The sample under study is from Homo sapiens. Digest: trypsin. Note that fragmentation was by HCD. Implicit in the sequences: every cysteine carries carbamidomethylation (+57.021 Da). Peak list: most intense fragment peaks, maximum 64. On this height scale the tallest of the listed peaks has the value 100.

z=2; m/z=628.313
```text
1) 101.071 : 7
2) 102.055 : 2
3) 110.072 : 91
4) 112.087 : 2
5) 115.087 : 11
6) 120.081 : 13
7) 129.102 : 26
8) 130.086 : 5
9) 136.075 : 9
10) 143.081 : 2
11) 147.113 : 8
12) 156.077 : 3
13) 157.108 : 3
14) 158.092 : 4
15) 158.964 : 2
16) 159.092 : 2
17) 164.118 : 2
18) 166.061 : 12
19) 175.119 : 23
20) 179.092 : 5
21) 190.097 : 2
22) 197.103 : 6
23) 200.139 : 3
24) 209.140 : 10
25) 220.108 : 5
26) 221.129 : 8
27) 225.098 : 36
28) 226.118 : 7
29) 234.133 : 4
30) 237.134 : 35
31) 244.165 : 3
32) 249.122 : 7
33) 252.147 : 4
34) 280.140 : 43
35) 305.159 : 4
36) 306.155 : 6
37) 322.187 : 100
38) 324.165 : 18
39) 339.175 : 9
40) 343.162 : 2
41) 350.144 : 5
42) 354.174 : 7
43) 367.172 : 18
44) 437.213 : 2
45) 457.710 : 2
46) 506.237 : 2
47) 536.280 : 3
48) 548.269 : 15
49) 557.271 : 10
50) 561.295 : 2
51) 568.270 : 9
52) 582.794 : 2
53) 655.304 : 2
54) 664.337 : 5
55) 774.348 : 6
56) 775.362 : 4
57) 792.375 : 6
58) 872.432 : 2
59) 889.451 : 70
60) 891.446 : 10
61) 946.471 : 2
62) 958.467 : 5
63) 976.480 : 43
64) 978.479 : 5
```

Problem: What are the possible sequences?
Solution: [Carbamyl]-VHSPQQVDFR (confident)

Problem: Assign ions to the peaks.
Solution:
mz,ion
101.071,imm(Q)
110.072,imm(H)
112.087,imm(R-NH3)
115.087,a1
120.081,imm(F)
143.081,b1
157.108,y1-H2O
158.092,y1-NH3
175.119,y1
197.103,int HS-CO
225.098,int HS
226.118,int PQ
252.147,a2
280.140,b2
305.159,y2-NH3
322.187,y2
339.175,a3
343.162,int QVD
354.174,int PQQ
367.172,b3
437.213,y3
536.280,y4
548.269,y9-H2O 2+
557.271,y9 2+
568.270,int PQQVD
664.337,y5
872.432,y7-NH3
889.451,y7
958.467,y8-H2O
976.480,y8

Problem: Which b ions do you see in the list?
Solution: b1, b2 and b3.

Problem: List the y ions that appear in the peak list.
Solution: y1, y2, y3, y4, y5, y7, y8 and y9.

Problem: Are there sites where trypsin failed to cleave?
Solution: None present.